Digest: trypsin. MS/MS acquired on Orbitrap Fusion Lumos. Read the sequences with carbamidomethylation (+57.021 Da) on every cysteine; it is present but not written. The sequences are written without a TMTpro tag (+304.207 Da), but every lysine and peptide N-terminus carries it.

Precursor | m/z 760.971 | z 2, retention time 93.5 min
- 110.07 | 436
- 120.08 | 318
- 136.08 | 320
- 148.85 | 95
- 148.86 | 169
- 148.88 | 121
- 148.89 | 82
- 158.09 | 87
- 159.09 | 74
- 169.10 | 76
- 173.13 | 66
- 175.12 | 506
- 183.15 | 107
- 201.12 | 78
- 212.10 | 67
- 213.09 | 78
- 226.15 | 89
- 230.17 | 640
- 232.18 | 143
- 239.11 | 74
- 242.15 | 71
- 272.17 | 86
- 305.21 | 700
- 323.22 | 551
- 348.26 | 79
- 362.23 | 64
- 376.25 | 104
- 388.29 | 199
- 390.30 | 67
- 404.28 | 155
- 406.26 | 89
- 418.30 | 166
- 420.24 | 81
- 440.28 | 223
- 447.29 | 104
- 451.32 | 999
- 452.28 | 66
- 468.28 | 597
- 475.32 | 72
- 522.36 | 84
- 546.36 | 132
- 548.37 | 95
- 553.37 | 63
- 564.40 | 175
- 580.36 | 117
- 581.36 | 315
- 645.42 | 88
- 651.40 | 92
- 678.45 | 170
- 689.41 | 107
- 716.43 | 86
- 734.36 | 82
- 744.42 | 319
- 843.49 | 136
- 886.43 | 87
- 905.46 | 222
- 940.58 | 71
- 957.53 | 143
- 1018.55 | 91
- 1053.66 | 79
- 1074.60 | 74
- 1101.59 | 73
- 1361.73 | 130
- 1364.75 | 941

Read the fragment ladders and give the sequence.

The neutral mass of the precursor (m/z 760.971, 2+) is 1519.927 Da.

y fragments, read from the C-terminus, starting with one water and one proton (19.018):
y1 451.32: +432.30 = K(+304.21)
y2 564.40: +113.08 = L/I
y3 678.45: +114.05 = N
y5 940.58: +262.13 = a gap that may be V + Y (this step gives no order)
y6 1053.66: +113.08 = L/I
Delta mass, final y ion to intact peptide (MH+): 467.27 = Y with the terminal +304.21

b ladder, starting at 1.007 for a proton, read from the N-terminus:
b1 468.28: +467.27 = Y with the terminal +304.21
b2 581.36: +113.08 = L/I
b3 744.42: +163.06 = Y
b4 843.49: +99.07 = V
b5 957.53: +114.04 = N
Beyond the last b ion, up to the whole peptide (MH+, less water): 545.39 = a gap that may be K(+304.21) + L/I (this step gives no order)

Answer: the peptide is YIYVNLK, with calculated mass 1519.926 Da. The mass differences alone cannot distinguish L from I.

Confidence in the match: very strong
Ion assignments:
- Imm-Y, 136.08
- tag ion, 305.21
- a1, 440.28
- y1, 451.32
- b1, 468.28
- a2, 553.37
- y2, 564.40
- b2, 581.36
- y3, 678.45
- a3, 716.43
- b3, 744.42
- b4, 843.49
- y5, 940.58
- b5, 957.53
- y6, 1053.66